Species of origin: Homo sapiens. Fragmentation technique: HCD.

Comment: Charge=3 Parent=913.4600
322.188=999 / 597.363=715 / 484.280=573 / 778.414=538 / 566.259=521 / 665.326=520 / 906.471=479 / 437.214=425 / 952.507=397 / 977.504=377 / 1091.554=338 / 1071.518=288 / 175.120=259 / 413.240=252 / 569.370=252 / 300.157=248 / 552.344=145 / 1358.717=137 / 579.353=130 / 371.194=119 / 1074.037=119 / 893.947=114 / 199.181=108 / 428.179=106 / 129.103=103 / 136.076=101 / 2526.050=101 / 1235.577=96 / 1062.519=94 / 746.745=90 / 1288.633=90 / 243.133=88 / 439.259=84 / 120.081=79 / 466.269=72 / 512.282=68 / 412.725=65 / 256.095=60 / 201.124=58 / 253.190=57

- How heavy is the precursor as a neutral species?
  The neutral mass is 2737.358 Da, from (m/z − 1.00728) × 3.

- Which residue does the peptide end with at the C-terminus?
  That is arginine (R).

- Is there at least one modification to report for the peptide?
  Yes. What should be reported: deamidation on Q12.

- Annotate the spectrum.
  175.120 (y1) | 322.188 (y2) | 437.214 (y3) | 566.259 (y4) | 665.326 (y5) | 778.414 (y6) | 906.471 (y7) | 977.504 (y8) | 1091.554 (y9) | 1358.717 (y12) | 893.947 (y16 2+) | 1071.518 (y19 2+) | 413.240 (b4) | 597.363 (b6) | 952.507 (b9) | 579.353 (b6-H2O) | 199.181 (a2) | 569.370 (a6) | 243.133 (int EL) | 300.157 (int IGE) | 371.194 (int GELA) | 120.081 (imm. F)

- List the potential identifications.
  - LIGELAPEEPSQ(deam)DGPLNAQLVEDFR (strong, 85%)
- LIGEALPEEPSQ(deam)DGPLNAQLVEDFR (very weak, 5%)
- LIGELAPEEPSQDGPLNAQLVEDFR picked at isotope +1 (very weak, 5%)

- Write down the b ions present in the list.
  b4, b6 and b9.